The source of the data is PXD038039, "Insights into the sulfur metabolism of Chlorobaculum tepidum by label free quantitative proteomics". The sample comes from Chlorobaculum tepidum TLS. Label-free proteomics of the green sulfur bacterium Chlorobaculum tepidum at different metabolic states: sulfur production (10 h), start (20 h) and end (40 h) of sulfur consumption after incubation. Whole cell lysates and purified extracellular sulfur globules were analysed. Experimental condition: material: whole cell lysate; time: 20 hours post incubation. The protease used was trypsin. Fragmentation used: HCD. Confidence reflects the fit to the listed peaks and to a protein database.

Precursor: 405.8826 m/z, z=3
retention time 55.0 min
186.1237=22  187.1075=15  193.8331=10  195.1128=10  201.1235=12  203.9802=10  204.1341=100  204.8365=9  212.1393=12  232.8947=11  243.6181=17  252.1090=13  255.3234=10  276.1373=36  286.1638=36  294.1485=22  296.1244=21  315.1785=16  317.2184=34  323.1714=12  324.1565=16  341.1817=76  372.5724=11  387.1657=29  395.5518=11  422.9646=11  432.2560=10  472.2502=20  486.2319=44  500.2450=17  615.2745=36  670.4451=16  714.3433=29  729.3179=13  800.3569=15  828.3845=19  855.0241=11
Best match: VDRDIDNAIGK
Match probability: 99%
PTMs: none
Formula: C50H86N16O19
Calculated monoisotopic mass: 1214.6255 Da
Cleavages seen: 5 of 10
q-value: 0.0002
Source protein: Lipoprotein (CT1723, Q8KBR1)
Protein's organism: Chlorobaculum tepidum
Fragment matches: 204.1341 -> y2 +GK, 317.2184 -> y3 +I, 486.2319 -> b4, 243.6181 -> b4^2, 714.3433 -> b6 +ID, 828.3845 -> b7 +N, 186.1237 -> y2-H2O, 187.1075 -> a2, 500.2450 -> int(DRDI)